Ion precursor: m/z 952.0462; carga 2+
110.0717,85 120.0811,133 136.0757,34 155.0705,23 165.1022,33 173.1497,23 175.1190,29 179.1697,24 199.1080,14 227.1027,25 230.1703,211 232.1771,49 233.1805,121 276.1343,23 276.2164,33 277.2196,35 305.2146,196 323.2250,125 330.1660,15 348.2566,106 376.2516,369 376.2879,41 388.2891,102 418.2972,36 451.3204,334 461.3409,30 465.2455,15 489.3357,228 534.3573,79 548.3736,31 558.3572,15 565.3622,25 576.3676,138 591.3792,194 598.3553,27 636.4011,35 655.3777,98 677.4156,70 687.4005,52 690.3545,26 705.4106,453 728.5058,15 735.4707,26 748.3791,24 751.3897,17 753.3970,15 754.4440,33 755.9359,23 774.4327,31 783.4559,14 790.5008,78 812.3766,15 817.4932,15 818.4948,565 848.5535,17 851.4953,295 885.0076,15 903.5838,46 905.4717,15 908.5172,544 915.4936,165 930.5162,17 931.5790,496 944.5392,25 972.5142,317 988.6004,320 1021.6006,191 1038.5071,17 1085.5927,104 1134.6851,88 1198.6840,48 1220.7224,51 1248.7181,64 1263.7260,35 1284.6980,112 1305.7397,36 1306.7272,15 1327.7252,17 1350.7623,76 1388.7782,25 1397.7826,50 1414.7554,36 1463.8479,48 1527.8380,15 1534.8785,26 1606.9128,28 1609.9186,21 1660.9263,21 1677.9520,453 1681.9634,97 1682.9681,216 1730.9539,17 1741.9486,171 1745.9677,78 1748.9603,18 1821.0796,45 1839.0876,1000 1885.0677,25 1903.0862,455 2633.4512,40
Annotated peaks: 136.0757: Imm-Y, 305.2146: intact tag, 330.1660: internal-LSE, 348.2566: a1, 376.2516: b1, 451.3204: y1, 461.3409: a2, 489.3357: b2, 534.3573: y2-CH4SO, 548.3736: a3, 558.3572: b3-H2O, 576.3676: b3, 591.3792: y3-CH4SO, 598.3553: y2, 655.3777: y3, 677.4156: a4, 687.4005: b4-H2O, 705.4106: b4, 754.4440: y4-CH4SO, 790.5008: a5, 818.4948: b5, 851.4953: y5-CH4SO, 903.5838: a6, 908.5172: y6-CH4SO, 915.4936: y5, 931.5790: b6, 972.5142: y6, 988.6004: b7, 1021.6006: y7-CH4SO, 1085.5927: y7, 1134.6851: y8-CH4SO, 1198.6840: y8, 1220.7224: a9, 1248.7181: b9, 1263.7260: y9-CH4SO, 1305.7397: b10, 1327.7252: y9, 1350.7623: y10-CH4SO, 1388.7782: b11-CH4SO, 1414.7554: y10, 1463.8479: y11-CH4SO, 1527.8380: y11, 1903.0862: parent
First choice: [+304.2071]-ALSELLGPYGM[+15.9949]K[+304.2071] [firm]
Mods: a TMTpro tag on the N-terminus, oxidation on M11 and a TMTpro tag on K12
Calculated mass: 1902.0782 Da
Error: -0.2 ppm
Bond coverage: 10 of 11
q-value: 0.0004
Organism: Python bivittatus
Observed mass: 1902.078 Da

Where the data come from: Species of origin: Python bivittatus. Sample details: material: heart ventricle tissue; mixed: pooled feeding timepoints (TMT multiplex). The protease used was trypsin. The instrument was Q Exactive HF-X. These are deconvoluted peaks, so an ion of higher charge, the precursor included, can appear at its 1+ m/z.